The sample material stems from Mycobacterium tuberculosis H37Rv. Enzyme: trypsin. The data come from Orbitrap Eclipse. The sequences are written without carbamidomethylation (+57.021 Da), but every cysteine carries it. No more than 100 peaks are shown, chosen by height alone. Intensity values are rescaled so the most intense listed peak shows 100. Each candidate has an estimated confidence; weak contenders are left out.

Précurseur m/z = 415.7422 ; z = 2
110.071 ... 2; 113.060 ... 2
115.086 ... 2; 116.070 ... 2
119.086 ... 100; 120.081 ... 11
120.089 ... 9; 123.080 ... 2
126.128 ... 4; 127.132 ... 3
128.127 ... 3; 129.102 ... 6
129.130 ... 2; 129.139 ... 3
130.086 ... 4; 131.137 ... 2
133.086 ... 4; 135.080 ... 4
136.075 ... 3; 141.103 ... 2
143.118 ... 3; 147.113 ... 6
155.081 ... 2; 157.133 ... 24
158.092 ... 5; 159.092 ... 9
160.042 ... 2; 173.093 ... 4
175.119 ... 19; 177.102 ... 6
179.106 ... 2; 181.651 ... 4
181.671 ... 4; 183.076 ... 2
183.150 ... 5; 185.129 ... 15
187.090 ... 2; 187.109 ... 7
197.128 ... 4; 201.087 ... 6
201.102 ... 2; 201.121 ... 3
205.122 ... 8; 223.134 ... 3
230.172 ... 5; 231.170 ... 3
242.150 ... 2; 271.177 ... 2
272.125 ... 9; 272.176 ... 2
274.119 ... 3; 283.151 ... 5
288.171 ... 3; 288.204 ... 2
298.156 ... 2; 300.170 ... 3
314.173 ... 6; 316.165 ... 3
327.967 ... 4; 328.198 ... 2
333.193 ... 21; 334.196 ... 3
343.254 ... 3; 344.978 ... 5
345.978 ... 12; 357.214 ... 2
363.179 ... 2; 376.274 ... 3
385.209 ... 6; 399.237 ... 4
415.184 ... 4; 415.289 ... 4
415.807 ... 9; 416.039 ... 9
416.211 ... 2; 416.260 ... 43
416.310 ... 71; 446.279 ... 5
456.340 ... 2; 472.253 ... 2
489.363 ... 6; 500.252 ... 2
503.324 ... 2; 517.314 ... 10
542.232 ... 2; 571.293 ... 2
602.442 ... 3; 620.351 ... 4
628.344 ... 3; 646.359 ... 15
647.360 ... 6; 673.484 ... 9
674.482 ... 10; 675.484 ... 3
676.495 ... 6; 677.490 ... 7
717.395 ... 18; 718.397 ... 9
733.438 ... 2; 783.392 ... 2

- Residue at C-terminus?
  Lysine [K].

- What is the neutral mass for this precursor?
  (m/z − 1.00728) × 2 = 829.470 Da.

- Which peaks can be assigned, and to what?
  157.133 → a2
333.193 → y2
717.395 → y6
185.129 → b2
646.359 → y5
517.314 → y4
272.125 → internal AEA
718.397 → y6 13C
159.092 → imm(W)
385.209 → b4
129.102 → y1-H2O
314.173 → b3
147.113 → y1
647.360 → y5 13C
446.279 → y3
130.086 → y1-NH3
334.196 → y2 13C
316.165 → y2-NH3
628.344 → y5-H2O
357.214 → a4
500.252 → internal EALW

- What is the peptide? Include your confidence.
  LAEALWK
Certainty: 0.99

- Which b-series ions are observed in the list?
  b2, b3 and b4.

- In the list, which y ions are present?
  y1, y2, y3, y4, y5 and y6.

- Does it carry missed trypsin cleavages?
  No site was missed.

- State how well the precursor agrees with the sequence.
  Computed m/z 415.7422, giving +0.1 ppm error.